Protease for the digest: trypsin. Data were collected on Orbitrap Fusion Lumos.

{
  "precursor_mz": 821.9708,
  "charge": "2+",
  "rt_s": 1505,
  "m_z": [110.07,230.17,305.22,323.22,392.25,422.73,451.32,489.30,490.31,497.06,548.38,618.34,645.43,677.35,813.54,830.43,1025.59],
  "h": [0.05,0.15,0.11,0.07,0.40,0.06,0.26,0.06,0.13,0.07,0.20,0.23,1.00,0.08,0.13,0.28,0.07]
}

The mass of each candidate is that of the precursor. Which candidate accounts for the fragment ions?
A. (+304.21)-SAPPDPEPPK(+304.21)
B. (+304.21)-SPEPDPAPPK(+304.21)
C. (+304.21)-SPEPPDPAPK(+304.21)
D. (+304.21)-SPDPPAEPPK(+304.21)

B, peptide (+304.21)-SPEPDPAPPK(+304.21).

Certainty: 99%
Annotation:
- y1 +K(+304.21), 451.32
- y2 +P, 548.38
- y3 +P, 645.43
- y7, 1025.59
- b1 +(+304.21)-S, 392.25
- b2 +P, 489.30
- b3 +E, 618.34
- b5 +PD, 830.43
- tag ion, 305.22